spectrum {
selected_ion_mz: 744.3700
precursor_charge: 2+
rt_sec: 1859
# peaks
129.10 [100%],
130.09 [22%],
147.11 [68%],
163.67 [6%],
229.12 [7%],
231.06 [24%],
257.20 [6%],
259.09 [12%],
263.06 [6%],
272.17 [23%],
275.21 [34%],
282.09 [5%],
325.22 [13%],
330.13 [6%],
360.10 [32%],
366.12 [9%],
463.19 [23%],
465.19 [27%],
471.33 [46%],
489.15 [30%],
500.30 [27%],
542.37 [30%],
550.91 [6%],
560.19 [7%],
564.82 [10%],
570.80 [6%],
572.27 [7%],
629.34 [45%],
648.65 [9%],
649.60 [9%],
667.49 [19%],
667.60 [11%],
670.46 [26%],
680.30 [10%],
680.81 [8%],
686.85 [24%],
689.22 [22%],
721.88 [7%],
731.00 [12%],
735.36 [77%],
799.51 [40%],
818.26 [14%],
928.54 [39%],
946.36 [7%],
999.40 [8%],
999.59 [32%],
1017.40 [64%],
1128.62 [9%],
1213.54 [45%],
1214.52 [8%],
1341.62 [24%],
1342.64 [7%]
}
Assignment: DDEEAEEKAPVKK
Posterior probability: 0.99
Mods: none; Monoisotopic mass: 1486.7151 Da; Precursor mass error: +6.9 ppm; Bonds covered: 11 of 12; Protein: Nucleophosmin (NPM1, P06748); Protein positions: 182-194; Organism: Homo sapiens; Residues the ladder does not order: P10-V11
Explained peaks: y1-H2O = 129.10; p-H2O^2 = 735.36; y1 = 147.11; b9 = 1017.40; y4 = 471.33; y11^2 = 629.34; b11 = 1213.54; y7 = 799.51; y8 = 928.54; y2 = 275.21; b3 = 360.10; y9 = 999.59; y5 = 542.37; b4 = 489.15; y9^2 = 500.30; y6 = 670.46; y12^2 = 686.85; b2 = 231.06; b12 = 1341.62; b6 = 689.22; y1-NH3 = 130.09; b7 = 818.26; int(PVK) = 325.22; int(EE) = 259.09; y10^2 = 564.82; y10 = 1128.62; b9-H2O = 999.40; b8 = 946.36; b5 = 560.19; int(EEA) = 330.13; y2-H2O = 257.20

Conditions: Sample source (organism): Homo sapiens. Sample details: material: glioblastoma cell line cells. The data were collected using HCD fragmentation.